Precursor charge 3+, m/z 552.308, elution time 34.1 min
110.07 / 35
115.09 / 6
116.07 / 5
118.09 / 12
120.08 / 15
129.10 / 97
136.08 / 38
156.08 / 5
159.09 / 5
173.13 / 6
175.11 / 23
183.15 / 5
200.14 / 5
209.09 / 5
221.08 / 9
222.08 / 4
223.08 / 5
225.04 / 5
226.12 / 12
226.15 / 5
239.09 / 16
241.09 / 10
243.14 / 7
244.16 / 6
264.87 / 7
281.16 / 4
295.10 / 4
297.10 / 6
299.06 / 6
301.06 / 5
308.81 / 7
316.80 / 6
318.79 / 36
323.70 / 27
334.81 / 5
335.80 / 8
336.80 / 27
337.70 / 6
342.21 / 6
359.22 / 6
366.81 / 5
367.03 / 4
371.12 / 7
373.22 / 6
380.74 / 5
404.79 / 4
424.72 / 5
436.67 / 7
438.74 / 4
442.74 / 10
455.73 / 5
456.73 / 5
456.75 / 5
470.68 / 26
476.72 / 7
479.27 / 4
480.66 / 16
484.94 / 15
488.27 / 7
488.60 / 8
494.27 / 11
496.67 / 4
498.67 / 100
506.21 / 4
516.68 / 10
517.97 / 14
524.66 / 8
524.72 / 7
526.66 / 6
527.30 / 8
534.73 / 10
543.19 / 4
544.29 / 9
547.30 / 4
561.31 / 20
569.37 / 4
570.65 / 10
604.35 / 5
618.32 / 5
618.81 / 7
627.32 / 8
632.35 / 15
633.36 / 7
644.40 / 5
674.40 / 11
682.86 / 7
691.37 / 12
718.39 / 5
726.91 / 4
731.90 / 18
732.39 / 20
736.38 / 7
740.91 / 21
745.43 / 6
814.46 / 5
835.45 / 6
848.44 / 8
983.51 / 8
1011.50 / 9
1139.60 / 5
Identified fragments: y2 (175.11), y6 (644.40), b4 (561.31), b4 2+ (281.16), b5 (674.40), b5 2+ (337.70), b6 (745.43), b6 2+ (373.22), b7 (848.44), b7 2+ (424.72), b8 (1011.50), b9 (1139.60), b10 2+ (627.32), b11 2+ (691.37), b12 2+ (740.91), b4-NH3 (544.29), b10-H2O 2+ (618.32), b10-NH3 2+ (618.81), b11-NH3 2+ (682.86), b12-H2O 2+ (731.90), b12-NH3 2+ (732.39), a8 (983.51), int NKV (342.21), Imm-F (120.08), Imm-Y (136.08)
Ranked matches:
#1 KRFEIACYKNKVVG (0.99)
Calculated mass: 1653.9025 Da
Taxon: Homo sapiens
Neutral mass: 1653.902 Da

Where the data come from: Species: Homo sapiens. HLA ligandomics of clear cell renal cell carcinoma tumors, paired non-tumor kidney tissue and benign tissues was used to find tumor-exclusive HLA-presented peptides. These were intersected with ccRCC-enriched pathway genes from transcriptomics to propose immunotherapy targets. Sample details: material: tumor tissue; clinical group: clear cell renal cell carcinoma; extract: HLA class II peptides (Tü39 and L243 immunoprecipitation). No protease was used to prepare these peptides. Acquisition: HCD on LTQ Orbitrap.